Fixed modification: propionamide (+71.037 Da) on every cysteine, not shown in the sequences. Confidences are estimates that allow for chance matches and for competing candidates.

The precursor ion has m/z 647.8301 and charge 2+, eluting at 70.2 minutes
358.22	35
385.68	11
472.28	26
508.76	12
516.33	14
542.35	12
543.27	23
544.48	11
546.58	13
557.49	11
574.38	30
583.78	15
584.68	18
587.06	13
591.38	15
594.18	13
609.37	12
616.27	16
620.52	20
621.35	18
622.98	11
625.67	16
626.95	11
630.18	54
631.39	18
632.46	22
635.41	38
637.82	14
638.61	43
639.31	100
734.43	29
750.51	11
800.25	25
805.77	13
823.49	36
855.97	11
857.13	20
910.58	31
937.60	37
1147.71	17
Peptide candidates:
#1 SPSLSPSPPSPLE, near certain
Calculated mass: 1293.6452 Da
Explained intensity: 27%
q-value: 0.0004
Species: Homo sapiens
Neutral mass: 1293.646 Da
Peak assignments:
358.22: y3
472.28: b5
542.35: y5
638.61: precursor-18^2+
823.49: y8
910.58: y9
937.60: b10
1147.71: b12

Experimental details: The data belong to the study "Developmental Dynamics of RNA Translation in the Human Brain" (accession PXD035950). The material is from Homo sapiens. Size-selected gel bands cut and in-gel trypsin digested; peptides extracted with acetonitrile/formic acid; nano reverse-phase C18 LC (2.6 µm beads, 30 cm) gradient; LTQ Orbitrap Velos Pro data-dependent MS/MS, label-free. The sample: material: neurons. The protein sample was treated with trypsin for digestion. These are CID spectra acquired on LTQ Orbitrap Velos. Fragment masses are of low resolution, good to about 0.5 m/z.